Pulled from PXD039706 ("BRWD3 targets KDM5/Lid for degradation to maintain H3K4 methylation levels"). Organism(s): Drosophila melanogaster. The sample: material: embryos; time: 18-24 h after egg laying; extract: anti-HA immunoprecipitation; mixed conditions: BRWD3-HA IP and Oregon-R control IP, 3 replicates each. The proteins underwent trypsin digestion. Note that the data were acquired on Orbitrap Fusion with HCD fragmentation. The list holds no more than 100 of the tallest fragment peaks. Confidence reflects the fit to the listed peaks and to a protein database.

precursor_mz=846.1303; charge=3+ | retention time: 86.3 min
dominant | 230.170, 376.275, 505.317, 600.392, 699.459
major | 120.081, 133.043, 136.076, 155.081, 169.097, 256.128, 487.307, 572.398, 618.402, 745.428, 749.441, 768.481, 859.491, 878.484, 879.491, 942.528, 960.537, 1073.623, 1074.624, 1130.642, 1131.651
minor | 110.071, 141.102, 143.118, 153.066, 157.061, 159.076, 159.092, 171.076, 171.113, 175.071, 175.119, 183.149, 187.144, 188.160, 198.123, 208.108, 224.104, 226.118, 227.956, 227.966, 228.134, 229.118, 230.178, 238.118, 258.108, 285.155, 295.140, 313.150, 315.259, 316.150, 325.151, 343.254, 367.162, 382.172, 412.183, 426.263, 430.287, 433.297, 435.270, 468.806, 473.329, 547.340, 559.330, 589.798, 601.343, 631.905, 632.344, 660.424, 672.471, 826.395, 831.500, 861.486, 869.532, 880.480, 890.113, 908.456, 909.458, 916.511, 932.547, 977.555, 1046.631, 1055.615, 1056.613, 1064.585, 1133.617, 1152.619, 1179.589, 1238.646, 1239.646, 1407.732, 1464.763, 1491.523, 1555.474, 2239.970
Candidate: [+229.1629]-LSGIVC[+57.0215]TIGPASSSVEMLEK[+229.1629]
Posterior probability: 0.99
Elemental formula: C104[13C]8H192N24[15N]2O35S2
Calculated monoisotopic mass: 2535.3694 Da
Mass error: -0.1 ppm
Bonds covered: 17 of 19
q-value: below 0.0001
Protein: Pyruvate kinase (Pyk, O62619)
Residues: 47-66
Species: Drosophila melanogaster
What each peak is: imm. C(cam) at 133.043, int(PA-CO) at 141.102, int(GI-CO) at 143.118, int(GP) at 155.081, int(SS-H2O) at 157.061, int(AS) at 159.076, int(PA) at 169.097, int(GI) at 171.113, int(SS) at 175.071, int(GPA) at 226.118, int(VE) at 229.118, whole tag at 230.170, int(PAS-H2O) at 238.118, int(PAS) at 256.128, int(GPAS) at 313.150, a1 at 315.259, int(SVE) at 316.150, b1 at 343.254, y1 at 376.275, b2 at 430.287, b3 at 487.307, y2 at 505.317, a4 at 572.398, b4 at 600.392, y3 at 618.402, b5 at 699.459, y4 at 749.441, a6 at 831.500, b6 at 859.491, y5 at 878.484, y5 isotope at 879.491, a7 at 932.547, b7-H2O at 942.528, b7 at 960.537, y6 at 977.555, b8-H2O at 1055.615, y7 at 1064.585, b8 at 1073.623, b8 isotope at 1074.624, b9 at 1130.642, b9 isotope at 1131.651, y9 at 1238.646